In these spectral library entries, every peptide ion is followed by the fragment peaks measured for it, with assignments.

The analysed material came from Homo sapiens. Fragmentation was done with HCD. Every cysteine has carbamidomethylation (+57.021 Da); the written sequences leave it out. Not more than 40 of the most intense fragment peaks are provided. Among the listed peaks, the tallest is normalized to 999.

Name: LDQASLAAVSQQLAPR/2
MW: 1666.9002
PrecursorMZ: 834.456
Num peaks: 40
120.08 73
129.10 84
136.08 87
155.08 66
175.12 133 y1
185.13 63 internal LA
200.10 164 internal QA
201.12 123 a2
212.10 120
229.12 139 b2
242.15 57 internal QL
244.09 167 internal DQ
254.15 100
255.14 65 y2-NH3
272.17 437 y2
287.13 61 internal QAS
315.13 110 internal DQA
325.19 99
343.12 77
343.21 234 y3
357.18 267 b3
383.19 119
384.15 107
428.21 97 b4
453.25 58
454.23 74
456.29 72 y4
497.23 140 b5-H2O
515.24 56 b5
584.35 87 y5
610.32 73 b6-H2O
712.41 127 y6
799.44 622 y7
898.51 460 y8
969.54 807 y9
1026.61 60
1040.58 999 y10
1153.67 333 y11
1240.70 445 y12
1311.74 208 y13
Confidence: 99%